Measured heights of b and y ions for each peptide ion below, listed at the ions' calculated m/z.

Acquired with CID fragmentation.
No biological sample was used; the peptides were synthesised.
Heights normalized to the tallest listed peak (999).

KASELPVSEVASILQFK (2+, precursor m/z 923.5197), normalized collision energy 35
294.181	20	y2
416.214	20	b4
422.240	30	y3
529.298	180	b5
535.324	80	y4
648.408	30	y5
659.374	30	y12^2
715.916	10	y13^2
725.419	70	b7
735.440	90	y6
776.933	20	b15^2
780.438	20	y14^2
806.477	110	y7
812.451	40	b8
823.954	40	y15^2
850.467	30	b16^2
859.472	30	y16^2
905.545	150	y8
941.494	40	b9
1034.588	50	y9
1040.562	70	b10
1111.599	70	b11
1121.620	140	y10
1198.631	20	b12
1220.688	30	y11
1311.715	70	b13
1317.741	999	y12
1424.800	60	b14
1430.825	100	y13
1552.858	40	b15
1559.868	20	y14
1646.900	40	y15
1699.927	20	b16
1717.937	20	y16

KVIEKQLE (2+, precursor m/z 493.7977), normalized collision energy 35
148.060	56	y1
228.171	141	b2
261.145	169	y2
299.700	14	b5^2
323.674	84	y5^2
341.255	141	b3
363.729	28	b6^2
380.216	56	y6^2
389.203	84	y3
420.271	549	b7^2
429.750	295	y7^2
470.297	253	b4
517.298	211	y4
598.392	211	b5
646.341	281	y5
726.451	155	b6
759.425	999	y6
839.535	98	b7
858.493	619	y7

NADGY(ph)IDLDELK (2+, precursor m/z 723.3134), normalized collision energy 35
260.197	20	y2
301.114	20	b3
358.136	20	b4
389.239	20	y3
423.234	10	y7^2
504.266	50	y4
544.749	20	y8^2
573.260	10	y9^2
601.165	60	b5
617.350	50	y5
630.773	150	y10^2
666.292	100	y11^2
714.249	999	b6
732.377	70	y6
829.276	30	b7
845.461	130	y7
942.360	20	b8
1057.387	40	b9
1088.491	40	y8
1145.513	110	y9
1186.430	20	b10
1260.540	150	y10
1299.514	60	b11

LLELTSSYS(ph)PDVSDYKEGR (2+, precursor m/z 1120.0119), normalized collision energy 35
356.218	50	b3
361.183	80	y3
469.302	30	b4
489.278	70	y4
570.350	70	b5
583.278	10	y10^2
652.341	759	y5
657.382	40	b6
744.414	60	b7
767.368	170	y6
791.825	10	y13^2
835.341	20	y14^2
854.400	839	y7
885.865	60	y15^2
907.477	30	b8
942.407	130	y16^2
953.469	609	y8
1004.445	20	b17^2
1006.928	40	y17^2
1032.956	10	b18^2
1063.470	60	y18^2
1068.496	30	y9
1074.475	20	b9
1165.548	999	y10
1171.528	20	b10
1286.555	90	b11
1332.547	100	y11
1385.624	80	b12
1472.656	30	b13
1495.610	90	y12
1582.642	90	y13
1587.683	160	b14
1669.674	70	y14
1770.722	50	y15
1878.841	20	b16